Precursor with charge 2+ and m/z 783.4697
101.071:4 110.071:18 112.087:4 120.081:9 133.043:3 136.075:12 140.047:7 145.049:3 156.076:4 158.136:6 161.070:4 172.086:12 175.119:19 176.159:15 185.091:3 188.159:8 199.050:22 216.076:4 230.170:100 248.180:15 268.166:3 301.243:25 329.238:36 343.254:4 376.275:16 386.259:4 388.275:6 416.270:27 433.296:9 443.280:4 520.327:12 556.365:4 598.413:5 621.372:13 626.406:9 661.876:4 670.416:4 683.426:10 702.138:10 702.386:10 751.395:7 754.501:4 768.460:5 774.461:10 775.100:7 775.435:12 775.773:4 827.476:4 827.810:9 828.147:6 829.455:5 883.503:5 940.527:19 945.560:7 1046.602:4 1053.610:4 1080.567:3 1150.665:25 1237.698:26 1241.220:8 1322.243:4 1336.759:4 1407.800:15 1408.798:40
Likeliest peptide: [+229.1629]-VSPIGVYTSGK[+229.1629], firm, 99%
Mods: a TMT 6/10/11-plex tag on the N-terminus and a TMT 6/10/11-plex tag on K11
Chemical formula: C66[13C]8H122N14[15N]2O20
Monoisotopic mass: 1564.9230 Da
Matched intensity: 52%
Bond coverage: 9 of 10
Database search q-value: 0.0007
Protein's organism: Nematostella vectensis
Stretches of unproven order: V6-Y7
Annotated peaks:
101.071 4 ?
110.071 18 ?
112.087 4 ?
120.081 9 ?
133.043 3 ?
136.075 12 imm. Y
140.047 7 ?
145.049 3 ?
156.076 4 ?
158.136 6 ?
161.070 4 ?
172.086 12 ?
175.119 19 ?
176.159 15 ?
185.091 3 ?
188.159 8 ?
199.050 22 ?
216.076 4 ?
230.170 100 intact tag
248.180 15 ?
268.166 3 int(PIG)
301.243 25 a1
329.238 36 b1
343.254 4 ?
376.275 16 y1
386.259 4 ?
388.275 6 a2
416.270 27 b2
433.296 9 y2
443.280 4 ?
520.327 12 y3
556.365 4 ?
598.413 5 a4
621.372 13 y4
626.406 9 b4
661.876 4 ?
670.416 4 ?
683.426 10 b5
702.138 10 ?
702.386 10 ?
751.395 7 ?
754.501 4 ?
768.460 5 ?
774.461 10 prec-18(2+)
775.100 7 ?
775.435 12 ?
775.773 4 ?
827.476 4 ?
827.810 9 ?
828.147 6 ?
829.455 5 ?
883.503 5 y6
940.527 19 y7
945.560 7 b7
1046.602 4 b8
1053.610 4 y8
1080.567 3 ?
1150.665 25 y9
1237.698 26 y10
1241.220 8 ?
1322.243 4 ?
1336.759 4 ?
1407.800 15 ?
1408.798 40 ?

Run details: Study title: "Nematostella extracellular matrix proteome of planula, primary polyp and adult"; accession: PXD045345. Taxonomy: Nematostella vectensis. Experimental condition: material: decellularized mesoglea (extracellular matrix). The protease here was trypsin. Run on Q Exactive.